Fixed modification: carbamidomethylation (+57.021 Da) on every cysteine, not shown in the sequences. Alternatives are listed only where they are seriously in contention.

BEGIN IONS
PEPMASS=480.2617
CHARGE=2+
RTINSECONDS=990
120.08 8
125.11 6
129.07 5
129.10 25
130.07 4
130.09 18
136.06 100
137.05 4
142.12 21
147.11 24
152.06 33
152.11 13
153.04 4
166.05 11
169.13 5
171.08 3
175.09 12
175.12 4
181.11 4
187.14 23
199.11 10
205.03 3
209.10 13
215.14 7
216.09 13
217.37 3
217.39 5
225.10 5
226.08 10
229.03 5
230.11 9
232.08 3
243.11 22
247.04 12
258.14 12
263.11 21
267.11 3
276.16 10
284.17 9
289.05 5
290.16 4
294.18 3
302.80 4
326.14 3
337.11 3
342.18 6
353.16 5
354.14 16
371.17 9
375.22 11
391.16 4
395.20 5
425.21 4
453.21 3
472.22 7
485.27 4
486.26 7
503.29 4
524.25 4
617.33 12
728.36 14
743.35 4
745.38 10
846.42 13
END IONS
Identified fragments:
y1+ 147.11
y2+ 276.16
y3+ 375.22
y4+ 503.29
y5+ 617.33
y6+ 745.38
y7+ 846.42
b2+ 215.14
y1-H2O+ 129.10
y1-NH3+ 130.09
y2-H2O+ 258.14
y4-H2O+ 485.27
y4-NH3+ 486.26
y6-NH3+ 728.36
a2+ 187.14
int(NQV) 342.18
int(QNQ) 371.17
int(TQNQ) 472.22
Proposed peptides: {"LTQNQVEK": "very high"}
Modifications: none
Monoisotopic mass: 958.5084 Da
Explained intensity: 32%
Cleavages seen: 7 of 7
Residues whose order the peaks leave open: none

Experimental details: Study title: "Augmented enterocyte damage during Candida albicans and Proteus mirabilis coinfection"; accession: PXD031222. Species in the dataset: Candida albicans and Proteus mirabilis HI4320. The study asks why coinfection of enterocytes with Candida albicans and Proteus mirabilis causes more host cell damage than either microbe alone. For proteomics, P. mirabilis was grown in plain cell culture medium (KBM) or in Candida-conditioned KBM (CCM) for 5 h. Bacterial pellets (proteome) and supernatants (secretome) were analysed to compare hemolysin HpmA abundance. Peptides were produced with trypsin as the protease. Which instrument? Q Exactive HF.